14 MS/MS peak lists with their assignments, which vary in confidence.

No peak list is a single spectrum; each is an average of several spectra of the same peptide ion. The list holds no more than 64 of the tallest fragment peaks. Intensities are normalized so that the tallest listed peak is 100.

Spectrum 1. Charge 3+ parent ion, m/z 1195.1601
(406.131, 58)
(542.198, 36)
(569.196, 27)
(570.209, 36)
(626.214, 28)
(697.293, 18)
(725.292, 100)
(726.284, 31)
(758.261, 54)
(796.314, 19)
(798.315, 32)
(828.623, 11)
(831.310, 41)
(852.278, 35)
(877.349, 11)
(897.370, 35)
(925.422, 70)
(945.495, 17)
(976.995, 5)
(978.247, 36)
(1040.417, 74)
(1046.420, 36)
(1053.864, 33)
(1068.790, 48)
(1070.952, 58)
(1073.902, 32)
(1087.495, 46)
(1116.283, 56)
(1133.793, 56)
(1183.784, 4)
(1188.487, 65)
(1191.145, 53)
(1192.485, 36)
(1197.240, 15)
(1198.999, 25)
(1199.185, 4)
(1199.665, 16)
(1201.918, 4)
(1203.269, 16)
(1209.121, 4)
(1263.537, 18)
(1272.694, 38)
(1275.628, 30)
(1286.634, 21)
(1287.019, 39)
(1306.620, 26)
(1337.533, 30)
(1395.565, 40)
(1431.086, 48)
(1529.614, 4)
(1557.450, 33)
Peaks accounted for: 406.131 b4, 569.196 b5, 626.214 b6, 697.293 a7, 725.292 b7, 726.284 b7 13C, 796.314 b8, 897.370 b9, 1287.019 y21^2
Sequence: TSC[+57.0215]GYGVATGGPTAWGLC[+57.0215]YNHEMSPDQTYC[+57.0215]DK 0.60

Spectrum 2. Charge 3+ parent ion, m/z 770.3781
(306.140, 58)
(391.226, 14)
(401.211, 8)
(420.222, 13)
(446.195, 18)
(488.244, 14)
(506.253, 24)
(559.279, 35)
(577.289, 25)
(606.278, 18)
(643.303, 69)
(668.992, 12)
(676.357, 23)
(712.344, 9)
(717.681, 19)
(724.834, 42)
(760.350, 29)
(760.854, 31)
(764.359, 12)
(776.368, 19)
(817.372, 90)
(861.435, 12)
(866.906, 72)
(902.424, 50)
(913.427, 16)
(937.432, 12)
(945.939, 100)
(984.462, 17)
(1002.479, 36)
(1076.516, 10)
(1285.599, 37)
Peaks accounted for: 306.140 b3, 401.211 b4-H2O, 446.195 NAYP internal, 488.244 b5-H2O, 506.253 b5, 559.279 b6-H2O, 577.289 b6, 643.303 y13^2, 676.357 b7, 717.681 y21^3, 724.834 y14^2, 760.350 y15^2, 760.854 y15^2 13C, 764.359 prec-H2O^3, 776.368 y8, 817.372 y16^2, 861.435 b9, 866.906 y17^2, 902.424 y18^2, 913.427 y9, 937.432 y19-NH3^2, 945.939 y19^2, 984.462 y10, 1002.479 y20^2, 1285.599 y13
Sequence: SAFLSAVNAYPGFAHGGTEVEGK 0.99

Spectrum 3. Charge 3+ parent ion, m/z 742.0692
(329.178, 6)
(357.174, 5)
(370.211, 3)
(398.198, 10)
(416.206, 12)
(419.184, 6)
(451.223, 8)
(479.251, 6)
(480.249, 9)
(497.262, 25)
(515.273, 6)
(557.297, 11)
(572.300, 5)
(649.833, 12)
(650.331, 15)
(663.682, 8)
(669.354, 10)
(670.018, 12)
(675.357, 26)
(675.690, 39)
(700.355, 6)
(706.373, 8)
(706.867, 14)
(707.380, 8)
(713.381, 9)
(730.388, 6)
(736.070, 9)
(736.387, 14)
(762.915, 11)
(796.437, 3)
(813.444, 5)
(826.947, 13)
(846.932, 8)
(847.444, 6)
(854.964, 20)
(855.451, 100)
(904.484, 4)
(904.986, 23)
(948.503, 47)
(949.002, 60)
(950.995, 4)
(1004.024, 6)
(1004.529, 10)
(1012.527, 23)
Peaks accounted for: 329.178 b3, 398.198 b4-H2O, 416.206 b4, 419.184 y3, 497.262 b5-H2O, 515.273 b5, 572.300 b6, 649.833 y11^2, 650.331 y11^2 13C, 675.357 y18^3, 675.690 y18^3 13C, 700.355 b7, 706.373 y12^2, 736.070 prec-H2O^3, 736.387 prec-NH3^3, 762.915 y13^2, 813.444 b8, 826.947 y14^2, 846.932 y15-NH3^2, 847.444 y15-NH3^2 13C, 855.451 y15^2, 904.986 y16^2, 948.503 y17^2, 949.002 y17^2 13C, 1004.024 y18-NH3^2, 1004.529 y18-NH3^2 13C, 1012.527 y18^2
Sequence: SLQSVGQIIGEVLRPLDN[+0.9840]ER 0.90

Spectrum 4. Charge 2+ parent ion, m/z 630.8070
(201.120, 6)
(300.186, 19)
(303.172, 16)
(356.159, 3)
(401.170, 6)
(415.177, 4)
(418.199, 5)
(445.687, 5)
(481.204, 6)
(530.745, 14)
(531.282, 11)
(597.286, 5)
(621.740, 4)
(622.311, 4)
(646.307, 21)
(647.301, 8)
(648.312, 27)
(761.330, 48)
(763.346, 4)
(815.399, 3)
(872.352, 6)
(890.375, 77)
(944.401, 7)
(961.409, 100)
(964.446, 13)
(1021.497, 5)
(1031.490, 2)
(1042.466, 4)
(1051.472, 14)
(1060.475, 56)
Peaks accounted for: 201.120 b2, 300.186 b3, 303.172 y2, 401.170 y3-NH3, 415.177 VAED internal, 418.199 y3, 445.687 y7^2, 481.204 y8^2, 530.745 y9^2, 531.282 y4, 597.286 b6-H2O, 646.307 y5, 647.301 y5 13C, 761.330 y6, 872.352 y7-H2O, 890.375 y7, 961.409 y8, 1042.466 y9-H2O, 1060.475 y9
Sequence: SIVAEDDLDQR 0.99

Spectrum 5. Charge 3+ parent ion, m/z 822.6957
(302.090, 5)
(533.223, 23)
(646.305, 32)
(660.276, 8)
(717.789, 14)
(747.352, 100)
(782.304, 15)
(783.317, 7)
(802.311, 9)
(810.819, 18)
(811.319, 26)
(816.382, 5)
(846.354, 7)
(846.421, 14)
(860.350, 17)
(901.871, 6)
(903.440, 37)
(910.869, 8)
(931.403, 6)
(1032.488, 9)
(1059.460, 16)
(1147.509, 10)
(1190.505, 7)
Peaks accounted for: 302.090 DEG internal, 533.223 y5, 646.305 y6, 660.276 b11^2, 717.789 b12^2, 747.352 y7, 782.304 b13^2, 802.311 b14-NH3^2, 810.819 b14^2, 811.319 b14^2 13C, 816.382 b7, 846.421 y8, 860.350 b15^2, 901.871 b16-H2O^2, 903.440 y9, 910.869 b16^2, 931.403 b8, 1032.488 y10, 1059.460 b9, 1147.509 y11, 1190.505 b10
Sequence: SILSHYDDQMEDEGVTLDEGGR 0.99

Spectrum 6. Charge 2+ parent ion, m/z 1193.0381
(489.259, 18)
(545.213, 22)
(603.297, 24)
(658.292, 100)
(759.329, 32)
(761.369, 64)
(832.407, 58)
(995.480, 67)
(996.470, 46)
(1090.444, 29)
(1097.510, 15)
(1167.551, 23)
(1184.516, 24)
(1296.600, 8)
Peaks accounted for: 489.259 y4, 545.213 b5, 603.297 y5, 658.292 b6, 759.329 b7, 761.369 y7, 832.407 y8, 995.480 y9, 996.470 y9 13C, 1090.444 b10, 1167.551 y11, 1184.516 prec-NH3^2
Sequence: SEEAQITDSEQATYASANNDLK 0.90

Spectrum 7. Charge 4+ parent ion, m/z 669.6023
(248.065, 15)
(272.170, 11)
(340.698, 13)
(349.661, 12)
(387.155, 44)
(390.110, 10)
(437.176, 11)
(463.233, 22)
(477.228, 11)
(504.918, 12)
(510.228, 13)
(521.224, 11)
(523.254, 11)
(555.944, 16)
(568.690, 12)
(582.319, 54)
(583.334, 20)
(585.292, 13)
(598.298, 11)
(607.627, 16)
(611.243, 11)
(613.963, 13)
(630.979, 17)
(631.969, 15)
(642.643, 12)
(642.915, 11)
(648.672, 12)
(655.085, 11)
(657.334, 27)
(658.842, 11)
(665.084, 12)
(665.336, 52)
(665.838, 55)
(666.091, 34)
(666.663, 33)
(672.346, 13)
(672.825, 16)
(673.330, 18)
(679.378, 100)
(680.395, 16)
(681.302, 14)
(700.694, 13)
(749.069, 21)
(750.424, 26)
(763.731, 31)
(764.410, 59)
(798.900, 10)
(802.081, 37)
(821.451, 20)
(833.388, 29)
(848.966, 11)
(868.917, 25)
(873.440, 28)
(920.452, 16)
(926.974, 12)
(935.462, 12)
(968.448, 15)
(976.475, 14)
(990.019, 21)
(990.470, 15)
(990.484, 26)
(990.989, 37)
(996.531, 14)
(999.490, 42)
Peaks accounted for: 272.170 y2, 387.155 b3, 510.228 b10-NH3^2, 582.319 y6, 585.292 b18^3, 642.643 b20^3, 665.084 prec-H2O^4, 665.336 prec-NH3^4, 679.378 y7, 750.424 y8, 763.731 y25^3, 802.081 b26^3, 821.451 y9, 833.388 b8-H2O, 848.966 y19^2, 868.917 b18-NH3^2, 976.475 y11-NH3, 990.019 y22^2, 990.484 b21-NH3^2, 990.989 b21-NH3^2 13C
Sequence: RDDGPRPGQGPPRPGAAATAAPPAAAPR 0.90

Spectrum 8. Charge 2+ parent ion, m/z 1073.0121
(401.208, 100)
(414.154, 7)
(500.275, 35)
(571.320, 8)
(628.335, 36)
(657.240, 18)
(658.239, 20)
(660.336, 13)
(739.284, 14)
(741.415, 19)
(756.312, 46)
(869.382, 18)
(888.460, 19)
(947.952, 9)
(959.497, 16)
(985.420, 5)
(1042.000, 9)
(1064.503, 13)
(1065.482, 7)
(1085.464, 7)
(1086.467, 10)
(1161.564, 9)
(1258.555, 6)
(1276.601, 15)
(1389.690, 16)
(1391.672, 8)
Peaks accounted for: 401.208 y3, 414.154 b3, 500.275 y4, 571.320 y5, 628.335 y6, 657.240 b5, 739.284 b6-NH3, 741.415 y7, 756.312 b6, 869.382 b7, 888.460 y8, 947.952 y17^2, 959.497 y9, 1064.503 prec-NH3^2, 1085.464 b9, 1161.564 y11, 1276.601 y12, 1389.690 y13
Sequence: SYYDQVLDTTAM[+15.9949]LGAVPER 0.99

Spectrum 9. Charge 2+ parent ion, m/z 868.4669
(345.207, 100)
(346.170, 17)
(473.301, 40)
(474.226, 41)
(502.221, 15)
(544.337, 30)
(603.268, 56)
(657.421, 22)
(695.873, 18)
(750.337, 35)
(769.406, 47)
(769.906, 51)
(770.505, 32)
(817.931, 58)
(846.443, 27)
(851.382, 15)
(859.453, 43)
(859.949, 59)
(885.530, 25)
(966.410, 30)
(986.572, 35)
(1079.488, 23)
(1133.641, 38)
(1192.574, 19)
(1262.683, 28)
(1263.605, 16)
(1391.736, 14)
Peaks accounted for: 345.207 y3, 346.170 b3, 473.301 y4, 474.226 b4, 502.221 PFQE internal, 544.337 y5, 603.268 b5, 657.421 y6, 695.873 y12^2, 750.337 b6, 769.406 y13^2, 769.906 y13^2 13C, 770.505 y7, 817.931 y14^2, 851.382 b7, 859.453 prec-H2O^2, 859.949 prec-NH3^2, 885.530 y8, 966.410 b8, 986.572 y9, 1079.488 b9, 1133.641 y10, 1192.574 b10, 1262.683 y11, 1263.605 b11
Sequence: TPFQEFTDLLAKPTK 0.99

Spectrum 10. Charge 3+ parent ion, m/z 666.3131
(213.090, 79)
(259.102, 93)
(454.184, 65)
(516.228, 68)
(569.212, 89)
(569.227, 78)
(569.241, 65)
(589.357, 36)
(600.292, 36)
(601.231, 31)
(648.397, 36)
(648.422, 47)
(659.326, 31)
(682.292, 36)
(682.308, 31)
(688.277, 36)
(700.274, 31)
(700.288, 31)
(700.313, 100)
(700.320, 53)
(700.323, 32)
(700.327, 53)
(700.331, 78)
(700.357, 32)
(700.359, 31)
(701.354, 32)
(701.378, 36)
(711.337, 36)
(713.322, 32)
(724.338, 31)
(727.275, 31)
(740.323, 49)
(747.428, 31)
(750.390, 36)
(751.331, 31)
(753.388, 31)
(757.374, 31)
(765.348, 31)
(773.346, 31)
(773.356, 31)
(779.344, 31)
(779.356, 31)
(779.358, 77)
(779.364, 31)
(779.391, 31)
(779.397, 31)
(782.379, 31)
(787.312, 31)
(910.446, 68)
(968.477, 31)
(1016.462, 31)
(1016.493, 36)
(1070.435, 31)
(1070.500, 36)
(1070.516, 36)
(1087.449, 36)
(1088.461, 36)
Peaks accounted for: 259.102 b3, 454.184 PSGPD internal, 516.228 y5, 569.212 PSGPDD internal, 682.292 y7-H2O, 682.308 b8, 700.313 y7, 779.344 b9-NH3, 910.446 y9, 1070.435 b12-NH3, 1087.449 b12, 1088.461 b12 13C
Sequence: SNGAPASPNGYAPLPSGPDDI 0.90

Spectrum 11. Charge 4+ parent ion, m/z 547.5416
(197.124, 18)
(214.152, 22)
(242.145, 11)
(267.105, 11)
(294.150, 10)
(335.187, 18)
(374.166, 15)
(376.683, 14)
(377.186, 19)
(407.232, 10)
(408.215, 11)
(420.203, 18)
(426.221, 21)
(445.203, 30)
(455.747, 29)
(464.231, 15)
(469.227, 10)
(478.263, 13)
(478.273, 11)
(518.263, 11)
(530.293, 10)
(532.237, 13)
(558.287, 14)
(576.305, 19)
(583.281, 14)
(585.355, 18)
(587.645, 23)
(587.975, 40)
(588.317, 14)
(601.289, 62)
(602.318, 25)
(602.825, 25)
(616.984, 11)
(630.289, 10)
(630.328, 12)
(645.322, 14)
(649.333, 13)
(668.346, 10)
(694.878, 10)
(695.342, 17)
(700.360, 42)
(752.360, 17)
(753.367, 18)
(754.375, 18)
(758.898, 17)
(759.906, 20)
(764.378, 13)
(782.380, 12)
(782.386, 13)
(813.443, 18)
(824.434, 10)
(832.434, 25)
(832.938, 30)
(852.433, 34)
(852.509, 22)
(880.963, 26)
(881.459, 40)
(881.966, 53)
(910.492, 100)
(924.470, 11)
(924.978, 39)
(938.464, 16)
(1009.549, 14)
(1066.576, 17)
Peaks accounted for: 294.150 HGV internal, 335.187 y3, 374.166 PFE internal, 407.232 y7^2, 445.203 PFEA internal, 455.747 y8^2, 464.231 y4, 558.287 PFEAL internal, 576.305 PLVHE internal, 583.281 y5-H2O, 587.645 y16^3, 587.975 y16^3 13C, 588.317 y16^3 13C2, 601.289 y5, 602.318 y11^2, 602.825 y11^2 13C, 630.328 b12-H2O^2, 695.342 PFEALH internal, 700.360 y6, 758.898 y14^2, 782.380 b7-H2O, 813.443 y7, 832.434 y15^2, 832.938 y15^2 13C, 880.963 y16^2, 881.459 y16^2 13C, 881.966 y16^2 13C2, 910.492 y8, 924.470 y17^2, 1009.549 y9, 1066.576 y10
Sequence: Q[+0.9840]LPSPFEALHGVPLVHESTK 0.99

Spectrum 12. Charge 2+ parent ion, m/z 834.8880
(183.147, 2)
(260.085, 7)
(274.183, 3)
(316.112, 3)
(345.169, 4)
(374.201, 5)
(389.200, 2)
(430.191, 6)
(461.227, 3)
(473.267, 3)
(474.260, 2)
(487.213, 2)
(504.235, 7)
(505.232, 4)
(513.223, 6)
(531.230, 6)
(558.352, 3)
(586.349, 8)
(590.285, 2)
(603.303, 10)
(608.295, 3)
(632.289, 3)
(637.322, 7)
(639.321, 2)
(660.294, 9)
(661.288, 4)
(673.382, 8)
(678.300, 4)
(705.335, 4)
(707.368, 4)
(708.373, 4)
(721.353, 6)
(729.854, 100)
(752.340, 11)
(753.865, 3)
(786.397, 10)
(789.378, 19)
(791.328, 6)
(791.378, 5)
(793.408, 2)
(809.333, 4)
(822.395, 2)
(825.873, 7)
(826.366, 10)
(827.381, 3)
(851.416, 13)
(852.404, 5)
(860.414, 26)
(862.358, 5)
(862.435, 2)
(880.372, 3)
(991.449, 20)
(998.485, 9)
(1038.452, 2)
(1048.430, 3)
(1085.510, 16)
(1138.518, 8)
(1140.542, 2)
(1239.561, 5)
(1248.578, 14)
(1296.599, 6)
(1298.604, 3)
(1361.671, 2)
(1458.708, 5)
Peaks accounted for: 260.085 b3, 274.183 y2, 389.200 y3, 430.191 b5, 487.213 y4-NH3, 504.235 y4, 505.232 y4 13C, 513.223 b6-H2O, 531.230 b6, 603.303 y5, 660.294 b7-H2O, 661.288 b7-H2O 13C, 678.300 b7, 705.335 y12^2, 789.378 y6, 791.328 b8-H2O, 809.333 b8, 825.873 prec-H2O^2, 826.366 prec-NH3^2, 860.414 y7, 862.358 b9-H2O, 880.372 b9, 991.449 y8, 1048.430 b10-H2O, 1138.518 y9, 1239.561 y10, 1296.599 y11
Sequence: SGDLGTFMAWVDDVR 0.99

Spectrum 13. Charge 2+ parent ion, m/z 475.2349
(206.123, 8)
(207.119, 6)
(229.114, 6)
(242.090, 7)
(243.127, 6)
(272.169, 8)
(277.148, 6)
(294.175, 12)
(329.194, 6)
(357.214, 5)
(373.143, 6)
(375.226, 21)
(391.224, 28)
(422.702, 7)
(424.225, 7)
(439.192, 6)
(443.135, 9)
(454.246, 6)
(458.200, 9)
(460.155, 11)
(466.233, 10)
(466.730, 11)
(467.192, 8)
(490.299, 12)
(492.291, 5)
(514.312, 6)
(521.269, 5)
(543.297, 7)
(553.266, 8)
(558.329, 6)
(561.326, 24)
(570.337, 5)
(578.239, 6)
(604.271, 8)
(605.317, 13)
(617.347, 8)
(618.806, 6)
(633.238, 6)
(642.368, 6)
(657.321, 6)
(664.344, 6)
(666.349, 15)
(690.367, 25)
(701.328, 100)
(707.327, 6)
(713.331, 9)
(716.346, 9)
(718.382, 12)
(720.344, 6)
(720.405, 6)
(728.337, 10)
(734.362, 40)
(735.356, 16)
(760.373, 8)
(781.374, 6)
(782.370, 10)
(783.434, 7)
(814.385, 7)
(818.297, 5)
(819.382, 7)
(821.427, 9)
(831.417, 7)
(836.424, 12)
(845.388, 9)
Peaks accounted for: 277.148 y2-NH3, 294.175 y2, 391.224 y3, 422.702 y7-H2O^2, 443.135 b4-NH3, 460.155 b4, 466.233 prec-H2O^2, 466.730 prec-H2O^2 13C, 490.299 y4, 605.317 y5, 716.346 y6-H2O, 734.362 y6, 735.356 y6 13C, 845.388 y7-NH3
Sequence: SQEDVPFK 0.99

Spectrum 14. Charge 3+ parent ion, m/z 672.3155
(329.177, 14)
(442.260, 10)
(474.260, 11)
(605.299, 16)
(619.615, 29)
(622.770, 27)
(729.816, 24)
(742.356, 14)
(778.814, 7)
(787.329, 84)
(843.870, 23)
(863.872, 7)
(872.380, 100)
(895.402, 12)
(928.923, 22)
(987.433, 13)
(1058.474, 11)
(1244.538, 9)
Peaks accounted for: 329.177 b4, 442.260 b5, 474.260 y4, 605.299 y5, 619.615 y17^3, 622.770 y11^2, 729.816 y13^2, 742.356 y6, 778.814 y14-NH3^2, 787.329 y14^2, 843.870 y15^2, 863.872 y16-NH3^2, 872.380 y16^2, 928.923 y17^2, 987.433 y8, 1058.474 y9, 1244.538 y11
Sequence: SALGLDDVDAANMHMEIGR 0.99

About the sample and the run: The specimen is from Zea mays. The data were collected using CID fragmentation.